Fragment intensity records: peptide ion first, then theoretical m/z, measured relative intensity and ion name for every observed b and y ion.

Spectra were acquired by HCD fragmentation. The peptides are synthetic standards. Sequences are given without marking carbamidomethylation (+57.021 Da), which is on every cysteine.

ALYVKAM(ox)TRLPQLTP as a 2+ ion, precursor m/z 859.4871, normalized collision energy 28
116.071 5 y1
185.128 7 b2
217.118 8 y2
348.192 41 b3
447.260 13 b4
555.314 11 y5
575.355 1 b5
582.334 1 b10^2
630.860 2 b11^2
636.361 10 y11^2
646.392 7 b6
668.398 4 y6
685.895 6 y12^2
694.890 14 b12^2
751.432 36 b13^2
767.427 8 y13^2
801.955 100 b14^2
823.969 1 y14^2
824.499 5 y7
894.475 2 b8
925.547 4 y8
1050.576 5 b9
1072.582 7 y9
1143.619 19 y10
1163.661 13 b10
1271.714 11 y11
1370.782 2 y12
1388.772 2 b12
1501.856 3 b13

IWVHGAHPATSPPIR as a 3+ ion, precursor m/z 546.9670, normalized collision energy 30
175.119 9 y1
241.658 4 y4^2
300.171 40 b2
385.256 2 y3
401.211 4 b7^2
419.743 24 y8^2
449.738 2 b8^2
482.309 18 y4
485.256 5 b9^2
488.272 5 y9^2
536.298 1 b4
552.301 23 y11^2
569.341 16 y5
620.831 70 y12^2
664.357 7 b6
670.365 100 y13^2
676.349 1 b13^2
741.425 16 y7
763.405 23 y14^2
801.415 18 b7
838.478 58 y8
975.537 7 y9
1046.574 1 y10
1103.596 9 y11

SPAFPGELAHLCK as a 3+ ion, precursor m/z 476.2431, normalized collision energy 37
147.113 20 y1
185.092 70 b2
256.129 66 b3
279.147 14 y4^2
307.143 60 y2
314.665 2 y5^2
371.207 5 y6^2
403.198 11 b4
420.228 31 y3
464.239 13 y8^2
500.250 2 b5
504.251 4 b10^2
512.766 100 y9^2
557.286 46 y4
586.300 9 y10^2
628.324 39 y5
686.314 3 b7
741.408 23 y6
870.450 12 y7
927.472 66 y8
1007.495 2 b10
1024.524 33 y9